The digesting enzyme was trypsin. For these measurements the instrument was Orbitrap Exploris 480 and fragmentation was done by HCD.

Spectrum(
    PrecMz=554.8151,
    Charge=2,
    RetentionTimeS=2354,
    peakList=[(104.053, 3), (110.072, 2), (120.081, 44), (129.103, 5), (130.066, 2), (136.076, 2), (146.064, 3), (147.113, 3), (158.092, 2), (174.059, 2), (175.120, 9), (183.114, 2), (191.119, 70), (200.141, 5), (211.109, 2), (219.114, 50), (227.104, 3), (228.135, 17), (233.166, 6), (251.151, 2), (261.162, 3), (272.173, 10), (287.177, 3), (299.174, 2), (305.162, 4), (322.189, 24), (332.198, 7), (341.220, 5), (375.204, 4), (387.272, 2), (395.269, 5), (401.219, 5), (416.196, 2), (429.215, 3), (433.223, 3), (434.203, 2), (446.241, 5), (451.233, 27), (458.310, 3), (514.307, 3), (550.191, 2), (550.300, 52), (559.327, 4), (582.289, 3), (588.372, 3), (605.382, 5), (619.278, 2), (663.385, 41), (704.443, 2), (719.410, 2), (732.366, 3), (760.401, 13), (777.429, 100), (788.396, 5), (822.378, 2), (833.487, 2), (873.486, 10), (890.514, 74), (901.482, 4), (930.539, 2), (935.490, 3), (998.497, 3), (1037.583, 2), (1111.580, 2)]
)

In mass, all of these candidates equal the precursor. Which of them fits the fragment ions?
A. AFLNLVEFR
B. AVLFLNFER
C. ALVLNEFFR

A

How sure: firm
Fragment assignments: y6 777.429, y7 890.514, a2 191.119, y4 550.300, b2 219.114, immonium F 120.081, y5 663.385, y3 451.233, y2 322.189, int LN 228.135, y6-NH3 760.401, y7-NH3 873.486, y1 175.120, b3 332.198, int FL-CO 233.166, b4 446.241, int LNL 341.220, int LN-CO 200.141, y2-NH3 305.162, int FLN 375.204, b5 559.327, int FL 261.162, b4-NH3 429.215, y3-H2O 433.223, y8 1037.583, y3-NH3 434.203, y1-NH3 158.092